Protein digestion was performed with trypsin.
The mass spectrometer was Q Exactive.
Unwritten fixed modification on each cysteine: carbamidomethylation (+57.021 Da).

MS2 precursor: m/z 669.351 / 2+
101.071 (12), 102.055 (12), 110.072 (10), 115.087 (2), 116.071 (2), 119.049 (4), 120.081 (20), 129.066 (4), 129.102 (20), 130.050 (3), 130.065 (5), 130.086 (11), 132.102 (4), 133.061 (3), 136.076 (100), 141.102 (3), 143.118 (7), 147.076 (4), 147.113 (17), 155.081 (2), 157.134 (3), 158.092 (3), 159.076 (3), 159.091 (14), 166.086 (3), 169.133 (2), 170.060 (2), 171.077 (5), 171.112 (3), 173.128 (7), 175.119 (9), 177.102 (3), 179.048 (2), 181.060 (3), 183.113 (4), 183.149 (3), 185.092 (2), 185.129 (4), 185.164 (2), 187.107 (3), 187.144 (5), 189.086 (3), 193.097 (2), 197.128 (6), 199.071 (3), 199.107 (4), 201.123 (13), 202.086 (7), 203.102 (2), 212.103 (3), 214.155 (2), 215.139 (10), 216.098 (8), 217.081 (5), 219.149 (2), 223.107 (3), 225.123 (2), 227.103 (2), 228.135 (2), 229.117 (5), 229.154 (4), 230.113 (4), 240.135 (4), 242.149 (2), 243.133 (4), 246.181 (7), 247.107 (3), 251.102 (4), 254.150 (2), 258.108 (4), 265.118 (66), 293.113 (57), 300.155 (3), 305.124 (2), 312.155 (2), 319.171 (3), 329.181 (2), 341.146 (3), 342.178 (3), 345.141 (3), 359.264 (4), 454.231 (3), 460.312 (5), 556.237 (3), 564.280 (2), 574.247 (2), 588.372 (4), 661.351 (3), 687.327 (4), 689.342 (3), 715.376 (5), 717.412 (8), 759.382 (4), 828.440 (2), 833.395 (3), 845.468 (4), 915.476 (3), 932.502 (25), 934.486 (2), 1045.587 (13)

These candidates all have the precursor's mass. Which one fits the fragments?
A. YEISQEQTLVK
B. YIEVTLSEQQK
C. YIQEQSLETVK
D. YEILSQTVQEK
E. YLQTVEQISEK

Option A, YEISQEQTLVK. b and y ions with a match: 10 for A, 2 for B, 2 for C, 5 for D and 1 for E.

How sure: 99%
Assigned peaks: y1 at 147.11; y2 at 246.18; y3 at 359.26; y4 at 460.31; y5 at 588.37; y6 at 717.41; y7 at 845.47; y8 at 932.50; y9 at 1045.59; b2 at 293.11; y1-H2O at 129.10; y1-NH3 at 130.09; y2-NH3 at 229.15; y7-NH3 at 828.44; y8-NH3 at 915.48; a2 at 265.12; IS-CO internal at 173.13; IS-H2O internal at 183.11; TL-CO internal at 187.14; TL-H2O internal at 197.13; IS internal at 201.12; QT-H2O internal at 212.10; TL internal at 215.14; SQ internal at 216.10; EI-H2O internal at 225.12; QT internal at 230.11; EI internal at 243.13; QE internal at 258.11; ISQ internal at 329.18; SQE internal at 345.14; imm(Q) at 101.07; imm(E) at 102.06; imm(Y) at 136.08